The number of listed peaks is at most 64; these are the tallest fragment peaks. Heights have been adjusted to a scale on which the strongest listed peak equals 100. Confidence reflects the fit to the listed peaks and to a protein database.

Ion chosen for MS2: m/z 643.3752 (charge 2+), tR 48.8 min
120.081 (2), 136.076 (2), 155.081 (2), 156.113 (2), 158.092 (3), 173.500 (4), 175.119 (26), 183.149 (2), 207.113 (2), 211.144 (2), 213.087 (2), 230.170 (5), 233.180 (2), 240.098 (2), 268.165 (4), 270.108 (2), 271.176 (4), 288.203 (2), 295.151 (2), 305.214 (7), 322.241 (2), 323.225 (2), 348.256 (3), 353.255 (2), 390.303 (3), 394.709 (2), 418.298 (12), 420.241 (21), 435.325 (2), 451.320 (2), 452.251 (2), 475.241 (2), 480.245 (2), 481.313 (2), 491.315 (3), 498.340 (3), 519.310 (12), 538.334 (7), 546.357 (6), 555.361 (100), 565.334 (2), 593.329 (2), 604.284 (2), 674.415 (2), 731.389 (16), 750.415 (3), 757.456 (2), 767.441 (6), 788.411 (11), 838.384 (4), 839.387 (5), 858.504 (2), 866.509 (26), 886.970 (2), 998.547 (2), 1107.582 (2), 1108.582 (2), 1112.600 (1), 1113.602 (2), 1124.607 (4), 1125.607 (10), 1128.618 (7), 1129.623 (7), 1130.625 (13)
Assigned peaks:
175.12	y1
288.20	y2
498.34	y4
555.36	y5
767.44	y7
866.51	y8
420.24	b1
519.31	b2
731.39	b4
788.41	b5
998.55	b7
158.09	y1-17
271.18	y2-17
481.31	y4-17
538.33	y5-17
750.42	y7-17
491.32	a2
155.08	internal-GP
183.15	internal-PL-28
211.14	internal-PL
213.09	internal-PD
268.17	internal-GPL
270.11	internal-PDG
480.25	internal-PDGPL
593.33	internal-PDGPLL
305.21	tag ion
Best candidate: (tmtpro)-DVPDGPLLR
ID confidence: confident
Formula: C51[13C]7H97N13[15N]2O17 | Monoisotopic mass: 1284.7362 Da | Precursor error: -0.3 ppm | Share of listed intensity explained: 67% | Bonds covered: 6 of 8 | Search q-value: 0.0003 | Precursor neutral mass: 1284.736 Da | Order not shown by the fragments: P3-D4, P6-L7
Likely interfering peptide: (tmtpro)-LQQEDGISFEYHR, 3+, precursor 642.66. Ions: y3 475.24, b2 546.36, y4 604.28, b3 674.42, y6 838.38

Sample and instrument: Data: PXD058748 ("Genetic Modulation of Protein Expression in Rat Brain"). This one is from Rattus norvegicus. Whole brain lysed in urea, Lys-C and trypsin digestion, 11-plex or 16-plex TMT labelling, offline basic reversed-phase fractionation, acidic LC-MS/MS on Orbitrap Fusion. The sample: material: whole brain. Digestion: trypsin. The fragmentation method was HCD, and the measurements were made on Orbitrap Fusion.